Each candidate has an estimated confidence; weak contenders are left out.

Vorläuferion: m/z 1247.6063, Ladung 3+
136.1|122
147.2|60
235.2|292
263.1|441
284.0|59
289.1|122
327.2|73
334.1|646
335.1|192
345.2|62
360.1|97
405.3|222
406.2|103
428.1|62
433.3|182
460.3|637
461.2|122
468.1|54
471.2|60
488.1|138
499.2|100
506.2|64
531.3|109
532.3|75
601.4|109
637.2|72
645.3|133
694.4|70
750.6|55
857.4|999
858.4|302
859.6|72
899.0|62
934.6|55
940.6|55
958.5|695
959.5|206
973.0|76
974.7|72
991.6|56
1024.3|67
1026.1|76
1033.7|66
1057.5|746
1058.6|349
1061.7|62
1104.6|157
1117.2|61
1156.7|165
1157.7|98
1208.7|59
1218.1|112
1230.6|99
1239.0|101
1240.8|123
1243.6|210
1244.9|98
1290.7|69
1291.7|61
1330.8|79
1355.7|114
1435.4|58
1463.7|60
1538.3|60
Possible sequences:
  YVAVPFDQLAWNFEDVSLTGGTSSVVTPDNAPSEK: 90%
PTMs: none; Chemical formula: C168H250N40O57; Bonds covered: 16 of 34; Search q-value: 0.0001
Fragment matches:
136.1 imm(Y)
147.2 y1+
235.2 a2+
263.1 b2+
334.1 b3+
345.2 y3-H2O+
405.3 a4+
433.3 b4+
460.3 y4+
461.2 y4+ iso1
531.3 y5+
645.3 y6+
857.4 y8+
858.4 y8+ iso1
940.6 y9-H2O+
958.5 y9+
959.5 y9+ iso1
991.6 b17++
1033.7 b9+
1057.5 y10+
1058.6 y10+ iso1
1104.6 b10+
1156.7 y11+
1157.7 y11+ iso1
1240.8 b23-H2O++
1243.6 y12+
1290.7 b11+
1291.7 b11+ iso1

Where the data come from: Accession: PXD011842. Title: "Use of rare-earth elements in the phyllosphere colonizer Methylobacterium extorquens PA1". Species sampled: Methylorubrum extorquens PA1. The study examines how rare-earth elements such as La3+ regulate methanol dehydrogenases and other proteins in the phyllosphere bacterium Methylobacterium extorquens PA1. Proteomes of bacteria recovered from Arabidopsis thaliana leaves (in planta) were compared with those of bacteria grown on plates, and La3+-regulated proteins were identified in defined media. Sample conditions: strain: PA1; material: bacterial cells; setting: in planta (Arabidopsis thaliana phyllosphere). enzyme=trypsin. Instrument: Orbitrap Fusion, HCD. Fragment m/z values are accurate only to about 0.5.